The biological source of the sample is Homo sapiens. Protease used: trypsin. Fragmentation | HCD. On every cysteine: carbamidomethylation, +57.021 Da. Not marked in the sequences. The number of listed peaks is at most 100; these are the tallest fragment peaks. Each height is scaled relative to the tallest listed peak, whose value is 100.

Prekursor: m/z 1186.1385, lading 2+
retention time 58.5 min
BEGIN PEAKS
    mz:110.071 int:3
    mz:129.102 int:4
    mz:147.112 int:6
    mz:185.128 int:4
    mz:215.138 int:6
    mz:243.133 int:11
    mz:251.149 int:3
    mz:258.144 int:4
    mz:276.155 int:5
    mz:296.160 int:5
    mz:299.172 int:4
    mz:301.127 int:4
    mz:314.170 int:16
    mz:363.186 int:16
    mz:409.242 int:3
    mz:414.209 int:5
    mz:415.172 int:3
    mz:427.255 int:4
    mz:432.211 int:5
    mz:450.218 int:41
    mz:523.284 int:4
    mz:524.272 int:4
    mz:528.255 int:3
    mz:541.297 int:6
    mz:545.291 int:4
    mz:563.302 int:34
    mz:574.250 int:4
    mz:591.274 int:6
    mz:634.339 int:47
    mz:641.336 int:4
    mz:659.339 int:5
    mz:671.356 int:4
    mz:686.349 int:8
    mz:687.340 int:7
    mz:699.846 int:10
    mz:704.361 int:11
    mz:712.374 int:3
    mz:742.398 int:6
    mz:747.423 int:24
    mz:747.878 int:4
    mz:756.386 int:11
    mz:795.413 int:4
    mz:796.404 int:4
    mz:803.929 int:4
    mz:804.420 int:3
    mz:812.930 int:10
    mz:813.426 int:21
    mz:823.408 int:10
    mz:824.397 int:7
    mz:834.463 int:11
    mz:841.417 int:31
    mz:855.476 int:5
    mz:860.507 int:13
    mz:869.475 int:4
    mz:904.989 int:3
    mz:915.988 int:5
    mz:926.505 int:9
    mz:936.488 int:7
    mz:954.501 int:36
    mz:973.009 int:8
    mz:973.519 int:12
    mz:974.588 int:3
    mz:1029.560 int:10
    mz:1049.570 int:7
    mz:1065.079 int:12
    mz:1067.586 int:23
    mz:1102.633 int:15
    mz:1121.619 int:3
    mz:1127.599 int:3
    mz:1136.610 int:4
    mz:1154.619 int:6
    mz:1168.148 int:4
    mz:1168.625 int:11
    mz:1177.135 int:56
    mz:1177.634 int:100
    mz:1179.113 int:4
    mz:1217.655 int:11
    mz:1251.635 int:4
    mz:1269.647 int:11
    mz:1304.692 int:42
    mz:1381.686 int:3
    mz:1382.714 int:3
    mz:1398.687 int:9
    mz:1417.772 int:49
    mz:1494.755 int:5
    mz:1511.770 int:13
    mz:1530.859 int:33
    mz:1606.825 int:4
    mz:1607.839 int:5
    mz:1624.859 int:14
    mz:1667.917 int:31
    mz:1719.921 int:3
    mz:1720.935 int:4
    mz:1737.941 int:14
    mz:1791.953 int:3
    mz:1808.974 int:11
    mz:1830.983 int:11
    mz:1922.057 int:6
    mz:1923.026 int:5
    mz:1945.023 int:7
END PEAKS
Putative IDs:
#1 ELALNYHLLSDELLLALSSEK - 99%
Calculated monoisotopic mass: 2370.2682 Da
Matched intensity: 91%
Backbone bonds with an ion: 20 of 20
Precursor neutral mass: 2370.262 Da
Stretches of unproven order: none
Peak assignments:
  110.07 imm. H
  129.10 y(1)-H2O
  147.11 y(1)
  185.13 int. LA
  215.14 a(2)
  243.13 b(2)
  251.15 int. HL
  258.14 y(2)-H2O
  276.16 y(2)
  296.16 b(3)-H2O
  299.17 int. ALN
  301.13 int. YH
  314.17 b(3)
  363.19 y(3)
  409.24 b(4)-H2O
  414.21 int. YHL
  415.17 int. NYH
  427.26 b(4)
  432.21 y(4)-H2O
  450.22 y(4)
  523.28 b(5)-H2O
  524.27 b(5)-NH3
  528.26 int. LNYH
  541.30 b(5)
  545.29 y(5)-H2O
  563.30 y(5)
  634.34 y(6)
  686.35 b(6)-H2O
  687.34 b(6)-NH3
  699.85 b(12)++
  704.36 b(6)
  747.42 y(7)
  747.88 b(13)-NH3++
  756.39 b(13)++
  803.93 b(14)-H2O++
  804.42 b(14)-NH3++
  812.93 b(14)++
  813.43 a(7)
  823.41 b(7)-H2O
  824.40 b(7)-NH3
  834.46 y(15)++
  841.42 b(7)
  860.51 y(8)
  869.48 b(15)++
  904.99 b(16)++
  915.99 y(16)++
  926.51 a(8)
  936.49 b(8)-H2O
  954.50 b(8)
  973.01 y(17)++
  1029.56 y(18)++
  1049.57 b(9)-H2O
  1065.08 y(19)++
  1067.59 b(9)
  1102.63 y(10)
  1121.62 y(20)++
  1136.61 b(10)-H2O
  1154.62 b(10)
  1177.14 precursor-H2O++
  1177.63 precursor-NH3++
  1217.66 y(11)
  1251.64 b(11)-H2O
  1269.65 b(11)
  1304.69 y(12)
  1398.69 b(12)
  1417.77 y(13)
  1494.76 b(13)-NH3
  1511.77 b(13)
  1530.86 y(14)
  1607.84 b(14)-NH3
  1624.86 b(14)
  1667.92 y(15)
  1719.92 b(15)-H2O
  1720.94 b(15)-H2O isotope
  1737.94 b(15)
  1791.95 b(16)-NH3
  1808.97 b(16)
  1830.98 y(16)
  1922.06 b(17)
  1945.02 y(17)